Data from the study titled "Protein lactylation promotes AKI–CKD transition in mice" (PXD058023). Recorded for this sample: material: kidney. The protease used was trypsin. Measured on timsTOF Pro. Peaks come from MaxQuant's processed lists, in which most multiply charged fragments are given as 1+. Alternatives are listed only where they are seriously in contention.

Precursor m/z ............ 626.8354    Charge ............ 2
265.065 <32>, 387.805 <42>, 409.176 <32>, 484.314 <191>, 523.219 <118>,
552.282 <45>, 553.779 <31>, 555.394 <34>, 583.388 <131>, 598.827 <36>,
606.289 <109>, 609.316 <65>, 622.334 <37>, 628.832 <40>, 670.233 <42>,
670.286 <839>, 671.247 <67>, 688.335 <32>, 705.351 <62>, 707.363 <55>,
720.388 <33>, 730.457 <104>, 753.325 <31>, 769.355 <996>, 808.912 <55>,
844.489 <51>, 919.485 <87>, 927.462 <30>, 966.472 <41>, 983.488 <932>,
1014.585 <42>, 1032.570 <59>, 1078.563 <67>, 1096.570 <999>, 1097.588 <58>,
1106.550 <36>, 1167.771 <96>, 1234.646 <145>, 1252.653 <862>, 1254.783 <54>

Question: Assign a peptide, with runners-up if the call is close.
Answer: GVIK(+86.04)VFNDM(+15.99)K [highly likely, 90%]

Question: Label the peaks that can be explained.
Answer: 409.176: y3; 523.219: y4; 670.286: y5; 769.355: y6; 983.488: y7; 1096.570: y8; 484.314: b4; 583.388: b5; 730.457: b6; 844.489: b7; 1106.550: b9; 553.779: b9++; 606.289: y5-CH4SO; 919.485: y7-CH4SO; 966.472: y7-NH3; 1032.570: y8-CH4SO; 1078.563: y8-H2O; 1252.653: precursor

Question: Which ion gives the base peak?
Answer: That peak, m/z 1096.570, is y8: the last 8 residues (IKVFNDMK), charge 1+.

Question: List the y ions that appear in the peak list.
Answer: y3, y4, y5, y6, y7 and y8.